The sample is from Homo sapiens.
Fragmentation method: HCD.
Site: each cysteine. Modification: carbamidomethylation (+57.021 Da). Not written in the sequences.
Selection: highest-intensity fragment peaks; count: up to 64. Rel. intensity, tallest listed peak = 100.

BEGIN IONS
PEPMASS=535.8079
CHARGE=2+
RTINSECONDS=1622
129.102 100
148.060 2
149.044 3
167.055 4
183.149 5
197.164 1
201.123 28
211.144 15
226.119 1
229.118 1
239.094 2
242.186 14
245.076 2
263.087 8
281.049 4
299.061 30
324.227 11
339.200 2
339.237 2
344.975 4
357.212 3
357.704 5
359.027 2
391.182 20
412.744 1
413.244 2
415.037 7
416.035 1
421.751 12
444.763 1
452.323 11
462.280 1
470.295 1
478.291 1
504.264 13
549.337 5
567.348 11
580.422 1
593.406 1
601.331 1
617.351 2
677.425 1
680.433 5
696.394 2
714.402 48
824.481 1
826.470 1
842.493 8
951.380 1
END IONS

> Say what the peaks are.
| m/z | ion |
|---|---|
| 148.060 | y1 |
| 263.087 | y2 |
| 391.182 | y3 |
| 504.264 | y4 |
| 617.351 | y5 |
| 714.402 | y6 |
| 357.704 | y6++ |
| 842.493 | y7 |
| 421.751 | y7++ |
| 478.291 | y8++ |
| 229.118 | b2 |
| 357.212 | b3 |
| 567.348 | b5 |
| 680.433 | b6 |
| 462.280 | b8++ |
| 245.076 | y2-H2O |
| 696.394 | y6-H2O |
| 824.481 | y7-H2O |
| 412.744 | y7-H2O++ |
| 339.200 | b3-H2O |
| 549.337 | b5-H2O |
| 201.123 | a2 |
| 183.149 | int. PI-CO |
| 211.144 | int. PI |
| 242.186 | int. IK |
| 324.227 | int. PII |
| 339.237 | int. IKP |
| 452.323 | int. IKPI |
| 470.295 | int. IIKD |

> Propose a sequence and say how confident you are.
#1 DIKPIIKDE (99%)

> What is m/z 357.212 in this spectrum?
m/z 357.212 represents b3, namely the first 3 residues (DIK), charge 1+.

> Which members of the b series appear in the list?
b2, b3, b5, b6 and b8.